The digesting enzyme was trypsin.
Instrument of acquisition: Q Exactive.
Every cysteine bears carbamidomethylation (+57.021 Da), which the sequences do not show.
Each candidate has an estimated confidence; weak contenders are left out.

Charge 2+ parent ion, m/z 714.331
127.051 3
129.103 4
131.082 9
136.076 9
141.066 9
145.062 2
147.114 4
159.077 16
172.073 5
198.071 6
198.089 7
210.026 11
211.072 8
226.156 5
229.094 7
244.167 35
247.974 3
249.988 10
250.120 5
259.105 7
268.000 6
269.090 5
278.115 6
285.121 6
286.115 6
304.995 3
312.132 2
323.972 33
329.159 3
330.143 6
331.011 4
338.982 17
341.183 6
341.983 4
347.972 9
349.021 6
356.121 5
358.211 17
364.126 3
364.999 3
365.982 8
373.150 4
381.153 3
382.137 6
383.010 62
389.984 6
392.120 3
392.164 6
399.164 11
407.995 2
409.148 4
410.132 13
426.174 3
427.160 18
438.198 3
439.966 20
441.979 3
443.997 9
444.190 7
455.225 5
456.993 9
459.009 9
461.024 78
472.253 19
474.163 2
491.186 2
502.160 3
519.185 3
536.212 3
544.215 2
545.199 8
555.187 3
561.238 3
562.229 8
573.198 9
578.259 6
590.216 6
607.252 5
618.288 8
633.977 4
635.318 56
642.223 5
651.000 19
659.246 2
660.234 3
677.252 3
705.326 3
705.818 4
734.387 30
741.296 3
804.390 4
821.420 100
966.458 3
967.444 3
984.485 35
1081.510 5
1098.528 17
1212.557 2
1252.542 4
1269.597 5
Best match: ASGNNYSVYNNPK
Match confidence: 0.99
Runners-up: none in contention
Backbone bonds with an ion: 10 of 12
Observed mass: 1426.647 Da
Residues the ladder does not order: A1-S2, G3-N4
Identified fragments: internal-SG-H2O (127.05), y1-H2O (129.10), a2 (131.08), Y immonium (136.08), b2-H2O (141.07), internal-SG (145.06), y1 (147.11), b2 (159.08), internal-GN (172.07), b3-H2O (198.09), y2-H2O (226.16), internal-NN (229.09), y2 (244.17), internal-NY-CO (250.12), internal-SGN (259.11), internal-NY (278.12), internal-GNN (286.12), b4-H2O (312.13), b4 (330.14), y3-NH3 (341.18), y3 (358.21), internal-SGNN (373.15), b5-H2O (426.17), b5-NH3 (427.16), b5 (444.19), y4-NH3 (455.23), y4 (472.25), b6 (607.25), y5-NH3 (618.29), y5 (635.32), b7-NH3 (677.25), prec-H2O 2+ (705.33), prec-NH3 2+ (705.82), y6 (734.39), y7-NH3 (804.39), y7 (821.42), y8 (984.49), y9-NH3 (1081.51), y9 (1098.53), y11 (1269.60)